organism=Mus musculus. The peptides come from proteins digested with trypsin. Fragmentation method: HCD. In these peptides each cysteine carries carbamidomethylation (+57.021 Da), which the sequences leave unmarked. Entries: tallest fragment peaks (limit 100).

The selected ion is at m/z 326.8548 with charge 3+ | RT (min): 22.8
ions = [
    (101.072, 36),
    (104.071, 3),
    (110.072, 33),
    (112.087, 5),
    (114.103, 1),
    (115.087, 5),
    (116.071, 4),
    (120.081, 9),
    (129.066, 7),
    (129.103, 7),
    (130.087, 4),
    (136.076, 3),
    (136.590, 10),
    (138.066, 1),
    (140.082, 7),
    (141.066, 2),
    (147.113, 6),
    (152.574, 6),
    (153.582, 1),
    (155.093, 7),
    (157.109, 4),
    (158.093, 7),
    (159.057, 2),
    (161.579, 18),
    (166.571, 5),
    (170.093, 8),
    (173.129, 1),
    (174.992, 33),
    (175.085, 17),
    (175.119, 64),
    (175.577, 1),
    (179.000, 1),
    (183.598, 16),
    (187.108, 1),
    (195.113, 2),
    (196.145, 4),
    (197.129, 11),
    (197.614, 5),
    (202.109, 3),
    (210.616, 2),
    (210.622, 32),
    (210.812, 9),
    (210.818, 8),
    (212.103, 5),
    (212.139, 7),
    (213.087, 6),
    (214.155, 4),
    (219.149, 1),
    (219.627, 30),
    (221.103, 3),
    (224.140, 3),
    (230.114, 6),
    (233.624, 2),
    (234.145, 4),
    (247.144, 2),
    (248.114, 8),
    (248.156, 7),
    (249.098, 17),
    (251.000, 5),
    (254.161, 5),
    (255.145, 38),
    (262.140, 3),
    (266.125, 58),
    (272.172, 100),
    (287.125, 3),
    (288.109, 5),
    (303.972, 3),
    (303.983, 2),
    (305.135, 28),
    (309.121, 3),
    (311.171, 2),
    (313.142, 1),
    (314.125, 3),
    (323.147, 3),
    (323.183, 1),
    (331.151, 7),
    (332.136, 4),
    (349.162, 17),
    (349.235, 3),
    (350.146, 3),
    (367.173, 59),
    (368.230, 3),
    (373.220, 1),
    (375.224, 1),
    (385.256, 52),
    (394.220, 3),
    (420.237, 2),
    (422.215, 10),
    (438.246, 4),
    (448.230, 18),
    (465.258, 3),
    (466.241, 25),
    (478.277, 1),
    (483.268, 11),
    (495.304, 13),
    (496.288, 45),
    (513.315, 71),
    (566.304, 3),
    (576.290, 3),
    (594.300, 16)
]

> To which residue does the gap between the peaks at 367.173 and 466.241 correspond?
A residue mass of 99.068, that of valine (V), matches the observed gap of 99.068.

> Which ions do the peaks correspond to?
  175.119 y1 +R
  272.172 y2 +P
  136.590 y2++
  385.256 y3 +L
  513.315 y4 +Q
  266.125 b2 +HQ
  367.173 b3 +T
  466.241 b4 +V
  233.624 b4++
  594.300 b5 +Q
  157.109 y1-H2O
  158.093 y1-NH3
  254.161 y2-H2O
  255.145 y2-NH3
  368.230 y3-NH3
  495.304 y4-H2O
  496.288 y4-NH3
  248.114 b2-H2O
  249.098 b2-NH3
  349.162 b3-H2O
  350.146 b3-NH3
  175.085 b3-H2O++
  175.577 b3-NH3++
  448.230 b4-H2O
  576.290 b5-H2O
  438.246 a4
  566.304 a5
  212.103 internal-QT-H2O
  230.114 internal-QT
  101.072 imm. Q
  110.072 imm. H
  112.087 imm. R-NH3

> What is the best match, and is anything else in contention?
HQTVQLPR (prob. 0.99)

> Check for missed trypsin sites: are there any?
Count: 0.